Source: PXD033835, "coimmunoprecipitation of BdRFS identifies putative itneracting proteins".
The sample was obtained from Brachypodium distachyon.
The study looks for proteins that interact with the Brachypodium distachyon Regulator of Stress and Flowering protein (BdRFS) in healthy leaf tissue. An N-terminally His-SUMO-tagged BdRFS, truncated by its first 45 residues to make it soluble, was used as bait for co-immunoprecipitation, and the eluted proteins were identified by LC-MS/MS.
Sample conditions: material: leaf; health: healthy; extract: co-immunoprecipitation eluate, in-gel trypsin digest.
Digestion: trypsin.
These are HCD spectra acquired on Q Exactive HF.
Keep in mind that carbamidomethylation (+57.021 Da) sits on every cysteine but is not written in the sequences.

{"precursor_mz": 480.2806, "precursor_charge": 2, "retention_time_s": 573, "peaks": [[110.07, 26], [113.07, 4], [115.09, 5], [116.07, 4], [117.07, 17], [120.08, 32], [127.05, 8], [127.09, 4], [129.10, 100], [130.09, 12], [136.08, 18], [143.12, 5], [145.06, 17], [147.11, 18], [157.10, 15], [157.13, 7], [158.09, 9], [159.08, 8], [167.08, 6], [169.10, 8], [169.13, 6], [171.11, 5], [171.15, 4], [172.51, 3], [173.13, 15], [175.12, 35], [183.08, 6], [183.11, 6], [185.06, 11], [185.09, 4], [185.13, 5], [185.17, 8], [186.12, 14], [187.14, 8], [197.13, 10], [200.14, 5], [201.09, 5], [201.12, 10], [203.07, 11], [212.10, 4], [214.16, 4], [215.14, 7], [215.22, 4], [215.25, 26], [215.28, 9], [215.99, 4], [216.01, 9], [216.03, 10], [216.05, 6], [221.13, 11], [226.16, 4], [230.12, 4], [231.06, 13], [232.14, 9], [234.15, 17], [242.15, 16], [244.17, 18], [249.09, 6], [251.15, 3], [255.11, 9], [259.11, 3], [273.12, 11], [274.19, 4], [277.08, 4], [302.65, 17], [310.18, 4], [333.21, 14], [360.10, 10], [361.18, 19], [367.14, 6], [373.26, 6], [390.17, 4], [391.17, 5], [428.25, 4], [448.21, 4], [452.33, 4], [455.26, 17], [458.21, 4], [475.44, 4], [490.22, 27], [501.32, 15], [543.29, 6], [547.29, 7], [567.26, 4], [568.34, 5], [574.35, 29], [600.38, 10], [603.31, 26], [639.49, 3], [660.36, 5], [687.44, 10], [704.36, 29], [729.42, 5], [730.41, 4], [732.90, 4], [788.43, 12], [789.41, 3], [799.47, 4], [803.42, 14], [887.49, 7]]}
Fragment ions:
mz,ion
147.11,y1
234.15,y2
333.21,y3
574.35,y6
687.44,y7
145.06,b2
273.12,b3
129.10,y1-H2O
130.09,y1-NH3
127.05,b2-H2O
255.11,b3-H2O
117.07,a2
Best hit: GSQLGAIVSK
Chance of being right: 99%
Modifications: none
Calculated mass: 958.5447 Da
Precursor error: +2.0 ppm
Matched intensity: 25%
Backbone bonds with an ion: 6 of 9
Order not shown by the fragments: G1-S2, G5-I7
Further peaks fit a co-eluting peptide: GVVTLEEGR, charge 2, m/z 480.26; its peaks: b2 157.10, y1 175.12, y2 232.14, y3 361.18, y4 490.22, y5 603.31, y7 803.42